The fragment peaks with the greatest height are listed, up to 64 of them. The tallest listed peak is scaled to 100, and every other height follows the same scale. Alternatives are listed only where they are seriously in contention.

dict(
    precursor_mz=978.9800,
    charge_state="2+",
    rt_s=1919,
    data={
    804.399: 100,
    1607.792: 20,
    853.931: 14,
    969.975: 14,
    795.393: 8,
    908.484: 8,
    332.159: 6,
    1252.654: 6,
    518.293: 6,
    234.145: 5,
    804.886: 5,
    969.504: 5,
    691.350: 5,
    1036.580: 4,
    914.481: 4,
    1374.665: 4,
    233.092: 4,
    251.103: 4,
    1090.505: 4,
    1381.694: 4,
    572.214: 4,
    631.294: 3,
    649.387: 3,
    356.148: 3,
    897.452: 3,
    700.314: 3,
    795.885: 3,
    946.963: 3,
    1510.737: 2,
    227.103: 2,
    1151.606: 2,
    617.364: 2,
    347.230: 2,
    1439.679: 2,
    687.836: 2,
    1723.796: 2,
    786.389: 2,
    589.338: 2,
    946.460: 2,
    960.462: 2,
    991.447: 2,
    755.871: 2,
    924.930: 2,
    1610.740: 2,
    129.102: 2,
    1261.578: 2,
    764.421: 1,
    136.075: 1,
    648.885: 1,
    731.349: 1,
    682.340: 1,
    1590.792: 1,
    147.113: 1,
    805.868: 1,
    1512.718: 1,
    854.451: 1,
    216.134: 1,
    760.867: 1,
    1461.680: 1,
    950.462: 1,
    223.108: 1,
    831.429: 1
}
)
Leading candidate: YSVPEETDKGSFVGNISK (99%)
Mods: none
Share of listed intensity explained: 80%
Bonds covered: 14 of 17
Fragment ions: 804.399 -> y15 2+, 1607.792 -> y15, 853.931 -> y16 2+, 969.975 -> precursor-H2O 2+, 795.393 -> y15-H2O 2+, 908.484 -> y9, 332.159 -> b3-H2O, 1252.654 -> y12, 518.293 -> y5, 234.145 -> y2, 691.350 -> y13 2+, 1036.580 -> y10, 233.092 -> b2-H2O, 251.103 -> b2, 1381.694 -> y13, 356.148 -> int. PEE, 897.452 -> y17 2+, 700.314 -> int. PEETDK, 795.885 -> y15-NH3 2+, 1510.737 -> y14, 227.103 -> int. PE, 1151.606 -> y11, 617.364 -> y6, 347.230 -> y3, 1439.679 -> b13, 755.871 -> y14 2+, 1610.740 -> b15, 129.102 -> y1-H2O, 136.075 -> imm. Y, 682.340 -> y13-H2O 2+, 147.113 -> y1, 805.868 -> b15 2+, 216.134 -> y2-H2O, 223.108 -> a2

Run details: Conditions of this sample: run type: standard. The spectra were recorded with HCD fragmentation. The sample consists of synthetic peptides.